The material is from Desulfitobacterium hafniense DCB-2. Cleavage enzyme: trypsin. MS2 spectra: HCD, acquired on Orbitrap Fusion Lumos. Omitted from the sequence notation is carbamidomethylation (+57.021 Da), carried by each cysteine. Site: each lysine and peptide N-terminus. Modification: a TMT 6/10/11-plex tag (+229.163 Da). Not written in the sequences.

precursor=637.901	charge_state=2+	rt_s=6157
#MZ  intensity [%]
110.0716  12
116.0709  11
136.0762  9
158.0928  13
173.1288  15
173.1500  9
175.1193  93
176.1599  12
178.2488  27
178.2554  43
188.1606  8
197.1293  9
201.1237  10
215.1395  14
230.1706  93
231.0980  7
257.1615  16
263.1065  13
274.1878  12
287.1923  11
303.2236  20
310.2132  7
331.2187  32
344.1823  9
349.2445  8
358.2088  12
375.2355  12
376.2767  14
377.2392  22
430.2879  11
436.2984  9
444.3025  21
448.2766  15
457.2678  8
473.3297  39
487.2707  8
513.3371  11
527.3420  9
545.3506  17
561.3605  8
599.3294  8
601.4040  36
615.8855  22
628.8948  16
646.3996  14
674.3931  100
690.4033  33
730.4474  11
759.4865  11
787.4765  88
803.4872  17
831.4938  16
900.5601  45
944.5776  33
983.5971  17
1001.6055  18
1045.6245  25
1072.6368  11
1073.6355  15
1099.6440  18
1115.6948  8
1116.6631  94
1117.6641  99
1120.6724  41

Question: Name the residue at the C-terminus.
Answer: It is arginine (R).

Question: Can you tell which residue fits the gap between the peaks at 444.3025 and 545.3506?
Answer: They sit 101.0481 apart, and that matches threonine (T) (residue mass 101.0477).

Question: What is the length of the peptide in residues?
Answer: Its length is 9 residues.

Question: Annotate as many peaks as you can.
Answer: 175.1193 [y1 +R]; 274.1878 [y2 +V]; 375.2355 [y3 +T]; 601.4040 [y5 +LL]; 730.4474 [y6 +E]; 831.4938 [y7 +T]; 944.5776 [y8 +L]; 331.2187 [b1 +T]; 444.3025 [b2 +L]; 545.3506 [b3 +T]; 674.3931 [b4 +E]; 787.4765 [b5 +L]; 900.5601 [b6 +L]; 1001.6055 [b7 +T]; 158.0928 [y1-NH3]; 257.1615 [y2-NH3]; 358.2088 [y3-NH3]; 527.3420 [b3-H2O]; 983.5971 [b7-H2O]; 303.2236 [a1]; 646.3996 [a4]; 759.4865 [a5]; 628.8948 [precursor-H2O++]; 173.1288 [internal TV-CO]; 197.1293 [internal LT-H2O]; 201.1237 [internal TV]; 215.1395 [internal LT]; 231.0980 [internal TE]; 344.1823 [internal LTE]; 457.2678 [internal LTEL]; 230.1706 [whole tag]

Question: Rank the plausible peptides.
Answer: TLTELLTVR
How sure: secure, 99%

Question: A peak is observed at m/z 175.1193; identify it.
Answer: The signal at m/z 175.1193 is annotated y1: the last residue (R), charge 1+.

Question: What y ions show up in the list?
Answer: y1, y2, y3, y5, y6, y7 and y8.

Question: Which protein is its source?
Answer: Heat-inducible transcription repressor HrcA (hrcA, B8FUN6), residues 334 to 342.